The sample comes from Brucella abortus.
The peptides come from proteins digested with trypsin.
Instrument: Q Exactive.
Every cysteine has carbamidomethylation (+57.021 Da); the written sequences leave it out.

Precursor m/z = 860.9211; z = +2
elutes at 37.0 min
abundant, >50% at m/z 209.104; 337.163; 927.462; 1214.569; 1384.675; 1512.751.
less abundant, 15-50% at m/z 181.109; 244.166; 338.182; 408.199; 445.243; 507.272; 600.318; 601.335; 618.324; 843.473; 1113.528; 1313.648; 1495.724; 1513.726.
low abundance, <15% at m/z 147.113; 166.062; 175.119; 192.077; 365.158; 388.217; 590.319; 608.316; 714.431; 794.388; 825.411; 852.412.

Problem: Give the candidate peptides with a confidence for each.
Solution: AHQAVTGEPYSIEYR, 99%

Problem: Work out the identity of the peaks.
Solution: 209.104 (b2); 1214.569 (y10); 927.462 (y7); 337.163 (b3); 1384.675 (y12); 1512.751 (y13); 1113.528 (y9); 408.199 (b4); 1313.648 (y11); 1495.724 (y13-NH3); 507.272 (b5); 338.182 (y2); 181.109 (a2); 852.412 (p-NH3++); 825.411 (y14++); 794.388 (b8); 175.119 (y1); 608.316 (b6)

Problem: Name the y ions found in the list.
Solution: y1, y2, y7, y9, y10, y11, y12, y13 and y14.

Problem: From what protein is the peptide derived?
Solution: Blue-light-activated histidine kinase (BruAb2_0636, Q577Y7), residues 223 to 237.